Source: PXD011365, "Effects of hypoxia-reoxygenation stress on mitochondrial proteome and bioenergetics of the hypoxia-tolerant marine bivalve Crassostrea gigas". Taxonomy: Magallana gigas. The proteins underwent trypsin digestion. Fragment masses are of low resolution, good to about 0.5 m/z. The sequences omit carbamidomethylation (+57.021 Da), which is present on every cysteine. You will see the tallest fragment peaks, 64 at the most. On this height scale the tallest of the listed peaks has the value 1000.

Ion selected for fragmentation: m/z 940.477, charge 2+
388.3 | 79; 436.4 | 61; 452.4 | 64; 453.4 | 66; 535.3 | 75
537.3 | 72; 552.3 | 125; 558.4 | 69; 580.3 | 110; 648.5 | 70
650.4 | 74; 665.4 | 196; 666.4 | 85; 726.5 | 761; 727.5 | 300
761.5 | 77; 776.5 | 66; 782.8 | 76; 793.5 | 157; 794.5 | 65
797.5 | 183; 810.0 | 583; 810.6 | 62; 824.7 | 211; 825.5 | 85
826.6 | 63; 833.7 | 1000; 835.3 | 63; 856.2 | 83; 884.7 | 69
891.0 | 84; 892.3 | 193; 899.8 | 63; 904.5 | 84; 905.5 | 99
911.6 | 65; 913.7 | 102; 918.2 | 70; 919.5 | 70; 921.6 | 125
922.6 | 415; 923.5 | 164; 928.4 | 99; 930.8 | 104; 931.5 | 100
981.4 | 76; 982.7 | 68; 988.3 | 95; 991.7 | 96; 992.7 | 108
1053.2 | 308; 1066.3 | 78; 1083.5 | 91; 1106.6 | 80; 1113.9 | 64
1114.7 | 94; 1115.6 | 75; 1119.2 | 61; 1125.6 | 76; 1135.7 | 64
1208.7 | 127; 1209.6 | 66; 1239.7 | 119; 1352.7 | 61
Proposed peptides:
#1 VDPTDLNTNIFIQDFK, 99%
PTMs: none | Chemical formula: C85H130N20O28 | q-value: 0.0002
Assignments: y4 537.3; y5 650.4; y6 797.5; y9 1125.6; y10 1239.7; y11 1352.7; y14^2 833.7; y15^2 891.0; b8 856.2; b10 1083.5; precursor-H2O^2 931.5